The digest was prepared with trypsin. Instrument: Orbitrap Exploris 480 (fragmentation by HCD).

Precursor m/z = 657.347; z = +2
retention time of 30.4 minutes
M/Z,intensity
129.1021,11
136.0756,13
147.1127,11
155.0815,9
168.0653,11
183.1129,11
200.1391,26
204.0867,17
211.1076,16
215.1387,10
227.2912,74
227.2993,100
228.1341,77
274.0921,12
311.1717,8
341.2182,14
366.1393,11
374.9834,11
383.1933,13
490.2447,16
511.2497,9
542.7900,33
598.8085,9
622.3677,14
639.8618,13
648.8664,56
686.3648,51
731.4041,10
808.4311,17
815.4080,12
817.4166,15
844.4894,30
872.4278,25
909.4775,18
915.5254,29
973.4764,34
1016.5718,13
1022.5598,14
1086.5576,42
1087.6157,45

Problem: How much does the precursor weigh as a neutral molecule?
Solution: Mass (neutral) 1312.679 Da, computed as (m/z − 1.00728) × 2.

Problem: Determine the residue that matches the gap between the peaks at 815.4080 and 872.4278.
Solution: The peaks are 57.0198 apart, matching glycine (G) with residue mass 57.0215.

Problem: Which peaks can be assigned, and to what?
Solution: {"490.24": "y4", "686.36": "y6", "815.41": "y7", "872.43": "y8", "973.48": "y9", "1086.56": "y10", "228.13": "b2", "341.22": "b3", "622.37": "y6-CH4SO", "808.43": "y8-CH4SO", "909.48": "y9-CH4SO", "1022.56": "y10-CH4SO", "598.81": "y11-H2O^2+", "211.11": "b2-NH3", "200.14": "a2", "383.19": "int(GEPV)"}

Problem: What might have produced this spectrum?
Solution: VQLTGEPVPM(+15.99)AR
Confidence: confident
Runners-up: none found
Looks chimeric with: QVATALQNLQTK (2+), giving y1 147.11, y6 731.40, y7 844.49, y8 915.53, y9 1016.57, y10 1087.62